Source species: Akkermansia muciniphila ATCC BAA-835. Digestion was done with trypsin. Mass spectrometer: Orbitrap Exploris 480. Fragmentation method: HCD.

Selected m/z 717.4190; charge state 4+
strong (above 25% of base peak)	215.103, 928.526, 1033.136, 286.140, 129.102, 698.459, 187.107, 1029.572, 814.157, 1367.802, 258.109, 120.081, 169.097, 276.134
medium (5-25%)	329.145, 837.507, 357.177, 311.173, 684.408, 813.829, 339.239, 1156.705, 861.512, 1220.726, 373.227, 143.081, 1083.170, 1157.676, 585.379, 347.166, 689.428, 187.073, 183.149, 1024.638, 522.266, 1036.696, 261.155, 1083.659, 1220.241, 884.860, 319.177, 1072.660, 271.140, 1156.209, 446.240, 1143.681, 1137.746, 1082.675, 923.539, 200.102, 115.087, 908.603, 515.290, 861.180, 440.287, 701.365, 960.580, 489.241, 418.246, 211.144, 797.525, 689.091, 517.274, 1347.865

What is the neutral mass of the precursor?
The calculation (m/z − 1.00728) × 4 returns 2865.647 Da.

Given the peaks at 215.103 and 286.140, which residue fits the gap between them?
A difference of 71.037 is observed; it matches alanine (A), residue mass 71.037.

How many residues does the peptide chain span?
27 residues in total.

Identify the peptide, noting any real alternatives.
VDAAAGAFVPFKLVLPLKTPIPVNFNK, 0.99

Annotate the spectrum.
m/z 115.09: int. AA-CO
m/z 120.08: imm. F
m/z 129.10: y1-H2O
m/z 143.08: int. AA
m/z 183.15: int. LP-CO
m/z 187.07: int. DA
m/z 187.11: a2
m/z 200.10: int. AAG
m/z 211.14: int. LP
m/z 215.10: b2
m/z 258.11: int. DAA
m/z 261.16: y2
m/z 271.14: int. AAAG
m/z 276.13: int. GAF
m/z 286.14: b3
m/z 311.17: y5^2
m/z 329.15: int. DAAA
m/z 339.24: int. PLK
m/z 357.18: b4
m/z 440.29: int. PLKT
m/z 515.29: y9^2
m/z 522.27: y4
m/z 585.38: int. PFKLV
m/z 684.41: y12^2
m/z 689.09: y18^3
m/z 689.43: y18^3 13C
m/z 698.46: int. PFKLVL
m/z 701.37: y6-NH3
m/z 813.83: y22^3
m/z 814.16: y22^3 13C
m/z 837.51: y23^3
m/z 861.18: y24^3
m/z 861.51: y24^3 13C
m/z 884.86: y25^3
m/z 928.53: y8
m/z 1029.57: y9
m/z 1033.14: y18^2
m/z 1082.68: y19^2
m/z 1083.17: y19^2 13C
m/z 1156.21: y20^2
m/z 1156.71: y20^2 13C
m/z 1157.68: y10
m/z 1220.24: y22^2
m/z 1367.80: y12

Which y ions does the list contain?
y2, y4, y5, y8, y9, y10, y12, y18, y19, y20, y22, y23, y24 and y25.

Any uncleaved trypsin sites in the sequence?
2, after K12 and K18.

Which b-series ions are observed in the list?
b2, b3 and b4.

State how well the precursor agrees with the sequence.
The deviation from the calculated m/z of 717.4203 is -1.8 ppm.